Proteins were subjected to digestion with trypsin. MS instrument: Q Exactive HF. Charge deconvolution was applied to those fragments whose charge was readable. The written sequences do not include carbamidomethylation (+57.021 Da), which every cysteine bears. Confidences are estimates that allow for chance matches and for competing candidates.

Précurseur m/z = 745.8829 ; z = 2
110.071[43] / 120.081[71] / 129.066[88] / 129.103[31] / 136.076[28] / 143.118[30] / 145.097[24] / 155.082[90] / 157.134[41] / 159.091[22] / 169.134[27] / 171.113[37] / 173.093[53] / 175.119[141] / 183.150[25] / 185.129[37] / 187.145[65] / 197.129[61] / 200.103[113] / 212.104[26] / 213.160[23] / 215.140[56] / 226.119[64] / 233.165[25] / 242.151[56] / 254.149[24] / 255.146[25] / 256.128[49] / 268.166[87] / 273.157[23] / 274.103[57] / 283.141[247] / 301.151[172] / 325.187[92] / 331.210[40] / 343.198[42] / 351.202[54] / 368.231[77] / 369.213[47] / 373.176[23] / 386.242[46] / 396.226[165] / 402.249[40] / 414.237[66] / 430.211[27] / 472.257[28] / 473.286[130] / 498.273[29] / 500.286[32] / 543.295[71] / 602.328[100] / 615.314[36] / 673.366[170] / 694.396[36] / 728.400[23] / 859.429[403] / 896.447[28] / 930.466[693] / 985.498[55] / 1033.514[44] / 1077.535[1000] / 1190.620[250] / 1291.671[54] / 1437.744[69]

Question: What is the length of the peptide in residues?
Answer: Residue count: 16.

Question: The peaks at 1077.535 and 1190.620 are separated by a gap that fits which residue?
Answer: The gap equals 113.085 and corresponds to leucine or isoleucine (L/I), which has a residue mass of 113.084.

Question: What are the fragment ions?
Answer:
175.12,y1+
331.21,y3+
402.25,y4+
473.29,y5+
602.33,y6+
673.37,y7+
859.43,y9+
930.47,y10+
1077.54,y11+
1190.62,y12+
1291.67,y13+
129.07,b2+
200.10,b3+
301.15,b4+
414.24,b5+
283.14,b4-H2O+
396.23,b5-H2O+
543.30,b6-H2O+
273.16,a4+
386.24,a5+
145.10,internal AT-CO
155.08,internal AT-H2O
173.09,internal AT
187.15,internal TL-CO
197.13,internal TL-H2O
215.14,internal TL
120.08,F immonium

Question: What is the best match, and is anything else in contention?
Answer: GAATLFADAAEAAGVR
Probability: 99%
Could also be: none

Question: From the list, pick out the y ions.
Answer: y1, y3, y4, y5, y6, y7, y9, y10, y11, y12 and y13.

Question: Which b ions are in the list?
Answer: b2, b3, b4 and b5.